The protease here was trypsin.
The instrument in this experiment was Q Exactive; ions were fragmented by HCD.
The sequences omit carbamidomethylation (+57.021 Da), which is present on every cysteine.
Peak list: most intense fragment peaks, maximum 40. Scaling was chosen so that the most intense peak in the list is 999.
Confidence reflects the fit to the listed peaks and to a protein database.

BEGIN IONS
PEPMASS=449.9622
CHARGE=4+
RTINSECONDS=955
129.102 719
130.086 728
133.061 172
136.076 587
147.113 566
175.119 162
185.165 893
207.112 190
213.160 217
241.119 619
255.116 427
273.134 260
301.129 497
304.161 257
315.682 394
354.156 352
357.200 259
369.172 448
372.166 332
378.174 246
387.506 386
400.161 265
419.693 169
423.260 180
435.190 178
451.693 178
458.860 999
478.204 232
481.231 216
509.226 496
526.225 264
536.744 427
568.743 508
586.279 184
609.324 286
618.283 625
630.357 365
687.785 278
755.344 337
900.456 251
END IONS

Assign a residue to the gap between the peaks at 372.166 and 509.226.
Difference 137.060, in line with histidine (H) (residue mass 137.059).

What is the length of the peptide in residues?
The peptide has 15 residues.

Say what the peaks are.
129.102  y1-H2O
130.086  y1-NH3
136.076  immonium Y
147.113  y1
255.116  b4 2+
273.134  a2
301.129  b2
354.156  b3-H2O
369.172  b6 2+
372.166  b3
423.260  y3
458.860  b12 3+
478.204  internal PGHAD
481.231  a4
509.226  b4
526.225  b9 2+
609.324  y5
687.785  b12 2+
900.456  y8

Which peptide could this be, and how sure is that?
HYAHIDCPGHADYIK (prob. 99%)

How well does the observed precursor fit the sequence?
Theoretical m/z = 449.9598, thus error = +5.4 ppm.

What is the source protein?
Elongation factor Tu (tuf, B5Y989, Coprothermobacter proteolyticus), residues 76 to 90; the same sequence is also encoded elsewhere (other genes: 1).

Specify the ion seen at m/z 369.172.
The ion observed at m/z 369.172 is b6 2+. It represents the first 6 residues (HYAHID), charge 2+.

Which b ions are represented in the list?
b2, b3, b4, b6, b9 and b12.